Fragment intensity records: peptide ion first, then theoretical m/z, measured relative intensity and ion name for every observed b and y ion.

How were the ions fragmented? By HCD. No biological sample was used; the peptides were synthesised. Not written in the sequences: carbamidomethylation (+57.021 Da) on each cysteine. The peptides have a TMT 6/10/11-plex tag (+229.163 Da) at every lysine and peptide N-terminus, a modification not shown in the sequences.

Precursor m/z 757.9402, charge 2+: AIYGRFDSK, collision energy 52
301.2073 ... 9999 [b1] | 414.2914 ... 3701 [b2] | 463.3078 ... 1400 [y2] | 577.3547 ... 1200 [b3] | 376.2757 ... 900 [y1] | 578.3347 ... 400 [y3] |
634.3762 ... 400 [b4] | 790.4773 ... 300 [b5] | 725.4031 ... 200 [y4] | 1052.5726 ... 200 [b7]

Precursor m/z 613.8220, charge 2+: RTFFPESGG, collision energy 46
133.0608 ... 9999 [y2] | 634.3874 ... 7797 [b3] | 386.2713 ... 5297 [b1] | 439.7579 ... 5097 [b5²⁺] | 781.4558 ... 4799 [b4] | 391.2315 ... 3899 [b4²⁺] |
446.1881 ... 3701 [y5] | 487.3190 ... 2800 [b2] | 220.0928 ... 2500 [y3] | 504.2792 ... 1999 [b6²⁺] | 593.2566 ... 600 [y6] | 878.5086 ... 500 [b5] |
1007.5512 ... 500 [b6] | 349.1354 ... 400 [y4] | 547.7952 ... 300 [b7²⁺]

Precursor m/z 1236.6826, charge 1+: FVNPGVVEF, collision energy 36
377.2386 ... 9999 [b1] | 590.3500 ... 8900 [b3] | 476.3070 ... 6401 [b2] | 744.4242 ... 4899 [b5] | 843.4926 ... 2099 [b6] | 687.4027 ... 1000 [b4] |
942.5610 ... 600 [b7] | 647.3399 ... 500 [y6] | 1071.6036 ... 200 [b8] | 295.1288 ... 100 [y2]

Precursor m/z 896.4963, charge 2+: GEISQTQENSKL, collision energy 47
416.2343 ... 9999 [b2] | 287.1917 ... 3300 [b1] | 529.3184 ... 2099 [b3] | 616.3503 ... 1700 [b4] | 744.4089 ... 1100 [b5] | 489.3598 ... 700 [y2] |
576.3918 ... 600 [y3] | 845.4566 ... 500 [b6] | 690.4348 ... 400 [y4] | 819.4774 ... 300 [y5] | 973.5152 ... 300 [b7] | 1102.5577 ... 100 [b8]

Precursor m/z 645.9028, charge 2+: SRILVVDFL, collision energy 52
350.2394 ... 9999 [b4²⁺] | 473.3033 ... 8928 [b2] | 699.4715 ... 5712 [b4] | 317.2022 ... 5000 [b1] | 132.1019 ... 3571 [y1] | 399.7736 ... 3571 [b5²⁺] |
586.3874 ... 2856 [b3] | 279.1703 ... 2500 [y2] | 506.8213 ... 2500 [b7²⁺] | 798.5399 ... 2142 [b5] | 449.3078 ... 1428 [b6²⁺] | 1012.6353 ... 1071 [b7]

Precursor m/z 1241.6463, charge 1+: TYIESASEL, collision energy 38
494.2812 ... 9999 [b2] | 331.2179 ... 7201 [b1] | 736.4079 ... 5097 [b4] | 607.3653 ... 4299 [b3] | 823.4399 ... 3200 [b5] | 894.4770 ... 1000 [b6] |
981.5090 ... 600 [b7] | 1110.5516 ... 300 [b8]

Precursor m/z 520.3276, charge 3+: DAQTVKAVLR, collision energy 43
175.1190 ... 9999 [y1] | 551.3370 ... 6801 [b6²⁺] | 586.8556 ... 6699 [b7²⁺] | 607.8928 ... 4299 [y9²⁺] | 345.1971 ... 3798 [b1] | 544.2928 ... 2900 [b3] |
636.3898 ... 2900 [b8²⁺] | 645.3405 ... 2500 [b4] | 692.9318 ... 1899 [b9²⁺] | 416.2343 ... 1800 [b2] | 458.3085 ... 1400 [y4] | 744.4089 ... 1100 [b5] |
288.2030 ... 800 [y2] | 572.3742 ... 800 [y8²⁺] | 508.3449 ... 700 [y7²⁺] | 387.2714 ... 600 [y3] | 457.8211 ... 600 [y6²⁺] | 815.5665 ... 400 [y5] |
408.2869 ... 300 [y5²⁺] | 1015.6826 ... 300 [y7] | 914.6348 ... 200 [y6]

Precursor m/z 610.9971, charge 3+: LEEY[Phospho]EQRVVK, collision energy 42
376.2757 ... 9999 [y1] | 475.3441 ... 7797 [y2] | 429.7898 ... 7201 [y5²⁺] | 601.3395 ... 6000 [b3] | 574.4125 ... 4899 [y3] | 472.2969 ... 4099 [b2] |
343.2543 ... 3798 [b1] | 973.4117 ... 2500 [b5] | 844.3691 ... 2400 [b4] | 629.2894 ... 1800 [b7²⁺] | 615.8259 ... 1500 [y7²⁺] | 680.3472 ... 1000 [y8²⁺] |
365.7605 ... 900 [y4²⁺] | 728.3577 ... 800 [b9²⁺] | 744.8685 ... 800 [y9²⁺] | 1101.4703 ... 800 [b6] | 678.8235 ... 700 [b8²⁺] | 494.3111 ... 600 [y6²⁺]

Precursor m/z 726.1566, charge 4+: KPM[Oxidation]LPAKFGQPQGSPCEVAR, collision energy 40
1100.5153 ... 9999 [y10] | 875.4040 ... 5698 [y8] | 731.3505 ... 4599 [y6] | 587.4281 ... 4399 [b1] | 294.2177 ... 3899 [b1²⁺] | 979.5094 ... 3899 [y16²⁺] |
175.1190 ... 3200 [y1] | 601.3704 ... 1800 [b10³⁺] | 1285.5953 ... 1800 [y12] | 345.2245 ... 1700 [y3] | 1003.4626 ... 1600 [y9] | 818.3825 ... 1400 [y7] |
416.2618 ... 1300 [b3²⁺] | 1432.6638 ... 1200 [y13] | 634.2977 ... 1100 [y5] | 366.1789 ... 1000 [y6²⁺] | 472.8038 ... 800 [b4²⁺] | 246.1561 ... 700 [y2] |
474.2671 ... 700 [y4] | 550.7613 ... 700 [y10²⁺] | 735.4777 ... 700 [b7²⁺] | 1036.0514 ... 700 [y17²⁺] | 558.6842 ... 600 [b9³⁺] | 724.4253 ... 600 [b14³⁺] |
676.4075 ... 500 [b12³⁺] | 930.9830 ... 500 [y15²⁺] | 1228.5739 ... 500 [y11] | 342.7441 ... 400 [b2²⁺] | 695.4146 ... 400 [b13³⁺] | 831.5163 ... 400 [b3] |
490.6542 ... 300 [b7³⁺] | 944.6003 ... 300 [b4] | 556.8488 ... 200 [b6²⁺] | 809.0119 ... 200 [b8²⁺] | 837.5226 ... 200 [b9²⁺] | 1041.6531 ... 200 [b5] |
1158.0956 ... 200 [y19²⁺] | 521.3302 ... 100 [b5²⁺] | 539.6770 ... 100 [b8³⁺]

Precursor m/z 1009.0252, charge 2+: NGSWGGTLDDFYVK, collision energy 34
376.2757 ... 9999 [y1] | 785.4759 ... 6098 [y4] | 1232.5745 ... 4499 [b10] | 475.3441 ... 3899 [y2] | 488.2666 ... 3899 [b3] | 900.5028 ... 3701 [y5] |
344.2131 ... 3300 [b1] | 1117.5476 ... 3100 [b9] | 638.4075 ... 2400 [y3] | 674.3459 ... 2400 [b4] | 401.2346 ... 1800 [b2] | 731.3674 ... 1600 [b5] |
1343.7045 ... 1600 [y10] | 889.4365 ... 1400 [b7] | 1015.5298 ... 1300 [y6] | 788.3889 ... 1100 [b6] | 1002.5206 ... 1000 [b8] | 1379.6429 ... 1000 [b11] |
1542.7063 ... 900 [b12] | 1641.7747 ... 800 [b13] | 1286.6830 ... 700 [y9] | 1128.6139 ... 600 [y7] | 1529.7838 ... 600 [y11] | 1229.6615 ... 400 [y8] |
1673.8373 ... 400 [y13] | 1616.8158 ... 200 [y12]

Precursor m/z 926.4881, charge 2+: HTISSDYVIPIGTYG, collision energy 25
1245.6677 ... 9999 [b9] | 607.3086 ... 7001 [y6] | 1132.5836 ... 3100 [b8] | 566.7955 ... 2800 [b8²⁺] | 517.2612 ... 1200 [b7²⁺] | 623.3375 ... 1200 [b9²⁺] |
239.1026 ... 800 [y2] | 720.3926 ... 800 [y7] | 870.4518 ... 700 [b6] | 1033.5151 ... 700 [b7] | 671.8638 ... 500 [b10²⁺] | 1455.8044 ... 400 [b11] |
397.1718 ... 300 [y4] | 888.9721 ... 300 [b14²⁺] | 367.2291 ... 200 [b1]

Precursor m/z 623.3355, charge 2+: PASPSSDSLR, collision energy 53
175.1190 ... 9999 [y1] | 375.2350 ... 5898 [y3] | 485.2921 ... 3798 [b3] | 398.2601 ... 3300 [b2] | 288.2030 ... 1000 [y2] | 871.4359 ... 600 [b7] |
327.2230 ... 400 [b1] | 490.2620 ... 300 [y4] | 669.3769 ... 300 [b5] | 761.3788 ... 300 [y7] | 577.2940 ... 200 [y5] | 664.3260 ... 200 [y6] |
289.1506 ... 100 [y5²⁺] | 756.4089 ... 100 [b6]